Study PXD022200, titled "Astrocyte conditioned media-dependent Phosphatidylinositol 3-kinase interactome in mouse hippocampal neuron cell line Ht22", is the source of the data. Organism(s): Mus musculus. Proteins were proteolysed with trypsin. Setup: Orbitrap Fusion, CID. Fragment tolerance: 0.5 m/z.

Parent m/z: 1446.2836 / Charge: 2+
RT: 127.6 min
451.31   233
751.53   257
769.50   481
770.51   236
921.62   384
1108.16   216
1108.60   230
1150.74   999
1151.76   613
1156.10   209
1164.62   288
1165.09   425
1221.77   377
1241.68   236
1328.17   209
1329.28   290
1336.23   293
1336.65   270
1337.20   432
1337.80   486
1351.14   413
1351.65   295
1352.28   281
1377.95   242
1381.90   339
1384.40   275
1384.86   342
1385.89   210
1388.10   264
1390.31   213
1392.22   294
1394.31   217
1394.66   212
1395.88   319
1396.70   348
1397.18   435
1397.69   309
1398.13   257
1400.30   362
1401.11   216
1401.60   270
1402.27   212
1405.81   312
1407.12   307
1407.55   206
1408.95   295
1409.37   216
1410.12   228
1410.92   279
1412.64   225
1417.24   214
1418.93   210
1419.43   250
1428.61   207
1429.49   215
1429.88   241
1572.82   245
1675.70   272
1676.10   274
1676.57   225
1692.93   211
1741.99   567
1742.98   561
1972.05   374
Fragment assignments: 1150.74 (y7) | 1151.76 (y7 13C) | 1741.99 (b13) | 1742.98 (b13 13C) | 769.50 (b4) | 921.62 (y5) | 1164.62 (b18++) | 751.53 (b4-H2O) | 1241.68 (b8) | 770.51 (b4 13C) | 451.31 (y1) | 1412.64 (b10) | 1108.16 (b17++) | 1394.66 (b10-H2O)
Proposed peptide: [+304.2054]-IITHPNFNGNTLDNDIMLIK[+304.2054]
Match confidence: 0.90
Theoretical neutral mass: 2890.5836 Da
Error: -10.7 ppm
Explained intensity: 28%
From protein: Trypsin (P00761)
Protein positions: 78-97
Measured neutral mass: 2890.553 Da